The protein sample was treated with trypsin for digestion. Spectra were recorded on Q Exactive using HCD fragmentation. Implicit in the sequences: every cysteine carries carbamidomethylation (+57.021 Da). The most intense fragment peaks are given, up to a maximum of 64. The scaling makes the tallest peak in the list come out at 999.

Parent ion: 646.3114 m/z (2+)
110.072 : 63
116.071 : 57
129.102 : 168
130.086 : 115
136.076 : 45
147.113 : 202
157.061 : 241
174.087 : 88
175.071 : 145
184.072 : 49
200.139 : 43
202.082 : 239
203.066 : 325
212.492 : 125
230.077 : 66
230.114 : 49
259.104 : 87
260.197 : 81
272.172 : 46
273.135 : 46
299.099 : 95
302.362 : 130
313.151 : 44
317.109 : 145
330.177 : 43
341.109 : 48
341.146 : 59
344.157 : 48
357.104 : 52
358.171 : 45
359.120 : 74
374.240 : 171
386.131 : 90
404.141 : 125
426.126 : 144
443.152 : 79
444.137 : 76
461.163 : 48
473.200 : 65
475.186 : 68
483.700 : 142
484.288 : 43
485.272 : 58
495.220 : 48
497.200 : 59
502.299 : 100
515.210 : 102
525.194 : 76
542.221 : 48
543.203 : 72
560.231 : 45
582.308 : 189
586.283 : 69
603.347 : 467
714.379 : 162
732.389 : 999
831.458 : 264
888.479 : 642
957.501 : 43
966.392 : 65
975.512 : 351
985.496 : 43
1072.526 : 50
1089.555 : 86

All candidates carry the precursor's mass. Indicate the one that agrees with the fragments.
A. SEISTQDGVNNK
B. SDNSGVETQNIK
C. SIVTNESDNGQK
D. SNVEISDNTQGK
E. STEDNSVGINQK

B - SDNSGVETQNIK. Count the b and y ions that match: 1 for A, 15 for B, 1 for C, 2 for D and 2 for E.

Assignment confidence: confident, 99%
Peak labels: 732.39 [y6]; 888.48 [y8]; 603.35 [y5]; 975.51 [y9]; 203.07 [b2]; 831.46 [y7]; 202.08 [int. NS]; 147.11 [y1]; 374.24 [y3]; 129.10 [y1-H2O]; 714.38 [y6-H2O]; 175.07 [a2]; 317.11 [b3]; 404.14 [b4]; 130.09 [y1-NH3]; 502.30 [y4]; 299.10 [b3-H2O]; 386.13 [b4-H2O]; 174.09 [int. NS-CO]; 259.10 [int. NSG]; 1089.56 [y10]; 260.20 [y2]; 443.15 [b5-H2O]; 444.14 [b5-NH3]; 543.20 [b6-NH3]; 230.08 [int. DN]; 473.20 [int. ETQN]; 485.27 [y4-NH3]; 1072.53 [y10-NH3]; 230.11 [int. TQ]; 184.07 [int. NS-H2O]; 461.16 [b5]; 344.16 [int. TQN]; 542.22 [b6-H2O]; 358.17 [int. NSGV]; 560.23 [b6]; 957.50 [y9-H2O]; 484.29 [y4-H2O]